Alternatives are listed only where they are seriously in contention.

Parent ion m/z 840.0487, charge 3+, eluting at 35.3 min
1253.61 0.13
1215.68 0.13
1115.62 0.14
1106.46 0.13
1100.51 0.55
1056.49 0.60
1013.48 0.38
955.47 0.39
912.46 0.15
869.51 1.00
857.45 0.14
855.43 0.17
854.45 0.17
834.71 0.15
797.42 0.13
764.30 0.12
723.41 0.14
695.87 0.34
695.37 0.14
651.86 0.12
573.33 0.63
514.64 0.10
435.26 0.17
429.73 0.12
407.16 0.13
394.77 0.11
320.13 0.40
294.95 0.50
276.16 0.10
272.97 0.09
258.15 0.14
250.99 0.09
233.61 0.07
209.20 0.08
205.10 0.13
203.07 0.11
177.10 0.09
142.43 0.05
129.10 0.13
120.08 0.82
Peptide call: FGDSSDSDNGFSSTGSTPAKPTVEK [90%]
Share of listed intensity explained: 60%
Bond coverage: 12 of 24
Organism: Homo sapiens
Observed mass: 2517.124 Da
Ions assigned: 120.08 [F immonium], 129.10 [y1-H2O], 177.10 [a2], 203.07 [DS internal], 205.10 [b2], 258.15 [y2-H2O], 276.16 [y2], 320.13 [b3], 407.16 [b4], 435.26 [y8^2+], 573.33 [y5], 651.86 [y13^2+], 695.37 [y14^2+], 797.42 [y16^2+], 854.45 [y17^2+], 869.51 [y8], 955.47 [y19^2+], 1056.49 [y21^2+], 1215.68 [y12]

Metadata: The origin of the sample is Homo sapiens. The digesting enzyme was trypsin. Frag. method: HCD.